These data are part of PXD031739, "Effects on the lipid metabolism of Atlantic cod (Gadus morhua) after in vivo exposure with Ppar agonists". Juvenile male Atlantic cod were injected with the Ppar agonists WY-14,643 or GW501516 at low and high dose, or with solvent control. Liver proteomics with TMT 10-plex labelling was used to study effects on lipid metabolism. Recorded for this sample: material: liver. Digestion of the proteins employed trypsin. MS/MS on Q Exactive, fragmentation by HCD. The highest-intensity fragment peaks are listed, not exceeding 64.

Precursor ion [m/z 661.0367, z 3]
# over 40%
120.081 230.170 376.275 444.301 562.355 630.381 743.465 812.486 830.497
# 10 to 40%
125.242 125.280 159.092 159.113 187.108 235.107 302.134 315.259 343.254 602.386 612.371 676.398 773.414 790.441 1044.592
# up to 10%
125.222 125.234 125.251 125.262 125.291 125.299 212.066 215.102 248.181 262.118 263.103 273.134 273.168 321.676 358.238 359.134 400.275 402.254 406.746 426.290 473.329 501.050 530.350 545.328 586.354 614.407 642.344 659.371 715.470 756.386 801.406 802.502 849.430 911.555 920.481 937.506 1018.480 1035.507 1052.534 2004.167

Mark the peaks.
120.081 -> F immonium, 159.092 -> W immonium, 159.113 -> internal SV-CO, 187.108 -> internal SV, 215.102 -> internal VD, 230.170 -> tag ion, 235.107 -> internal DF-CO, 262.118 -> internal FN, 263.103 -> internal DF, 273.168 -> y(2)-NH3^2+, 302.134 -> internal SVD, 315.259 -> a(1), 343.254 -> b(1), 376.275 -> y(1), 426.290 -> b(2)-H2O, 444.301 -> b(2), 545.328 -> y(2)-NH3, 562.355 -> y(2), 602.386 -> a(3), 612.371 -> b(3)-H2O, 630.381 -> b(3), 659.371 -> y(3)-NH3, 676.398 -> y(3), 715.470 -> a(4), 743.465 -> b(4), 773.414 -> y(4)-NH3, 790.441 -> y(4), 802.502 -> a(5), 812.486 -> b(5)-H2O, 830.497 -> b(5), 911.555 -> b(6)-H2O, 920.481 -> y(5)-NH3, 937.506 -> y(5), 1035.507 -> y(6)-NH3, 1044.592 -> b(7), 1052.534 -> y(6)

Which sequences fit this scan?
(tmt)-LTWLSVDFNNWK(tmt) (secure, 99%)

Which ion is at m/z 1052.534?
Identity of m/z 1052.534: y(6) - the last 6 residues (DFNNWK), charge 1+.